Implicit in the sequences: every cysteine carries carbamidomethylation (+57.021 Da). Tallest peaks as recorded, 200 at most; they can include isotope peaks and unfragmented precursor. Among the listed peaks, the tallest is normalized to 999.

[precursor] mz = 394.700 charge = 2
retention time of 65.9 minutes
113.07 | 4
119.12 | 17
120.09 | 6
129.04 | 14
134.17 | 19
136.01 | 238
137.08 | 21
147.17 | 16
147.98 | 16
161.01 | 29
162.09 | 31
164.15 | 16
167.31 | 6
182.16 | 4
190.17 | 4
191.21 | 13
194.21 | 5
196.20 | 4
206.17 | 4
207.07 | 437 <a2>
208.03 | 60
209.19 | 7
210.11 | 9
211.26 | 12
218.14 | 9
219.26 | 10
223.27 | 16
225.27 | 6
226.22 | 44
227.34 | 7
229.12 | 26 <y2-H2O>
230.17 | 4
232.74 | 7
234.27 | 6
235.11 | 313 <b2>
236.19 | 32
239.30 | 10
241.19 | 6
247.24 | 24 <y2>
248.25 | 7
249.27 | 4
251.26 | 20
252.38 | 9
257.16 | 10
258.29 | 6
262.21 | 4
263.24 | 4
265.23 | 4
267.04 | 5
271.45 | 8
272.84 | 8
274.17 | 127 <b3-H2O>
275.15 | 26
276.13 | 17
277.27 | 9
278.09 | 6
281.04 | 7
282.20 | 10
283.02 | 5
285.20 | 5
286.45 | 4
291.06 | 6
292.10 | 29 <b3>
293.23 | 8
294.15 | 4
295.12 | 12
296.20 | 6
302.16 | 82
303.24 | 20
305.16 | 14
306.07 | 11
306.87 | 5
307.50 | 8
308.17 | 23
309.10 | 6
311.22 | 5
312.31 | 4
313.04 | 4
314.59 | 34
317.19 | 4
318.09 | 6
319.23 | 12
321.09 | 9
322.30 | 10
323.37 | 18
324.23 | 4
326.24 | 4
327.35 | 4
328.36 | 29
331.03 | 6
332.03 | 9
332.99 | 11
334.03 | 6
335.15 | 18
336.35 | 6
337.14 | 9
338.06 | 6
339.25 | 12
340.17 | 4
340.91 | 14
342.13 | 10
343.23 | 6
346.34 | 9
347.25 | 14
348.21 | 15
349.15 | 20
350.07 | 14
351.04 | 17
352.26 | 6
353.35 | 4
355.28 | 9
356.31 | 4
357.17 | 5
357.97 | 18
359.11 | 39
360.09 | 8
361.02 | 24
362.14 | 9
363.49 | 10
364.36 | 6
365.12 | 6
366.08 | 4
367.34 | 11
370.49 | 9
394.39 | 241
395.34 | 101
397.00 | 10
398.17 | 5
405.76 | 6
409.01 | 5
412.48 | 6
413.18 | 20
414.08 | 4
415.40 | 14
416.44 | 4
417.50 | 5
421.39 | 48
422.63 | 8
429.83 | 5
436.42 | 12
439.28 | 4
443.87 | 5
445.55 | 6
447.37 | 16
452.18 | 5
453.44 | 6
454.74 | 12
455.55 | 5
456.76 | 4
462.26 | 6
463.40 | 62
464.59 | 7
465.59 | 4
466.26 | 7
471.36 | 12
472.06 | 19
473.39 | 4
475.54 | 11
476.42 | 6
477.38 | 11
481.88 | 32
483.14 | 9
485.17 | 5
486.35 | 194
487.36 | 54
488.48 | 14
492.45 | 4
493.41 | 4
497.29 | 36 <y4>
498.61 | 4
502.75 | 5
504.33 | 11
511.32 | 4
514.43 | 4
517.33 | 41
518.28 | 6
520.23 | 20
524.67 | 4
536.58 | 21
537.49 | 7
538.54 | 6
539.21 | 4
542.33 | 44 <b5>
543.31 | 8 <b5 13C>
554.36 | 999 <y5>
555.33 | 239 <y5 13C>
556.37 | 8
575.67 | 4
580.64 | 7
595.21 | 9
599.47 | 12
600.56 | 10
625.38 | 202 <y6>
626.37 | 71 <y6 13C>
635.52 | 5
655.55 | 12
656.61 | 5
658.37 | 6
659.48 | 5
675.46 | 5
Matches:
#1 YAGIHLD (confidence 99%)
Modified residues: none
Formula: C36H53N9O11
Calculated mass: 787.3865 Da
Backbone bonds with an ion: 4 of 6
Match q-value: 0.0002
Source protein: Protein arg11, mitochondrial (arg11, P31318)
Position in protein: 879-885
Protein's organism: Schizosaccharomyces pombe

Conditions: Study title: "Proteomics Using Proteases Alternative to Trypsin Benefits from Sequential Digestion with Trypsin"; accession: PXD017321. Material from Schizosaccharomyces pombe OY26 was analysed. Experimental condition: strain: oy26; material: whole cell lysate; extract: in-gel digest with GluC. The sample was digested using Glu-C. Data were collected with CID fragmentation on LTQ Orbitrap Elite. MS2 resolution: low (0.5 m/z tolerance).